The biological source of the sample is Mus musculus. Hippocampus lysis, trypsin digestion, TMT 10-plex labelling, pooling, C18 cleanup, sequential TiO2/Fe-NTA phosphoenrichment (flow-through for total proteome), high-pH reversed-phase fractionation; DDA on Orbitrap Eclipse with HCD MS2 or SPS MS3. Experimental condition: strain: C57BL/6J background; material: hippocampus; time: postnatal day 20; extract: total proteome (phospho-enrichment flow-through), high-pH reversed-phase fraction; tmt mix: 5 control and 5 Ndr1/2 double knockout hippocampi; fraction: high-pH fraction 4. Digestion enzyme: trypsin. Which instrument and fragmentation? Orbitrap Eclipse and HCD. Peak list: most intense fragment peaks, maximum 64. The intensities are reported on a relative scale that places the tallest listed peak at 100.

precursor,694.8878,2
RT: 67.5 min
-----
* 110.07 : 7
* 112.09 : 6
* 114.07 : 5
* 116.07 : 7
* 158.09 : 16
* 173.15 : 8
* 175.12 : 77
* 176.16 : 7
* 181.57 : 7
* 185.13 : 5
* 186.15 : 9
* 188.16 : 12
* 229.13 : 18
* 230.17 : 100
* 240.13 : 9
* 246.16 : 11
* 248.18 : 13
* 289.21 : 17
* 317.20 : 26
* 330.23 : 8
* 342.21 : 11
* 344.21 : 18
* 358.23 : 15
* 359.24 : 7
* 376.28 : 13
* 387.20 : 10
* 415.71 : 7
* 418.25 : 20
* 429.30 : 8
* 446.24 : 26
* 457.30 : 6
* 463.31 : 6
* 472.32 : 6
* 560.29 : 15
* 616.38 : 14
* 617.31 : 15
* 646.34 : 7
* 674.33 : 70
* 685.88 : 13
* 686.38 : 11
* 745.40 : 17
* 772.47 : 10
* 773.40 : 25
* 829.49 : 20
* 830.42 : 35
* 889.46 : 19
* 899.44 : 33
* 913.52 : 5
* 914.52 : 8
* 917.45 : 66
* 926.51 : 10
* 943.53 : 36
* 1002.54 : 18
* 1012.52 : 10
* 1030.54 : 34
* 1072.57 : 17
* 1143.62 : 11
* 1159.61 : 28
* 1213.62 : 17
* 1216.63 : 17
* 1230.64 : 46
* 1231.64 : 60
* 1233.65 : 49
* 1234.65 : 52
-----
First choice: (+229.16)-SENGGVGSLLAR
Match confidence: 99%
Bonds covered: 11 of 11
From protein: SH3-containing GRB2-like protein 3-interacting protein 1 (Sgip1, Q8VD37)
Location: 741-752
Organism: Mus musculus
Observed mass: 1387.761 Da
Order not shown by the fragments: none
Interpreted peaks:
imm R-17 112.09
y1-17 158.09
y1 175.12
internal-LA 185.13
y2-17 229.13
tag ion 230.17
y2 246.16
a1 289.21
b1 317.20
y3-17 342.21
y7^2+ 358.23
y3 359.24
a2 418.25
b2 446.24
y4 472.32
b3 560.29
y6 616.38
b4 617.31
a5 646.34
b5 674.33
p-18^2+ 685.88
p-17^2+ 686.38
a6 745.40
y8 772.47
b6 773.40
y9 829.49
b7 830.42
a8 889.46
b8-18 899.44
b8 917.45
y10-17 926.51
y10 943.53
a9 1002.54
b9-18 1012.52
b9 1030.54
y11 1072.57
b10 1143.62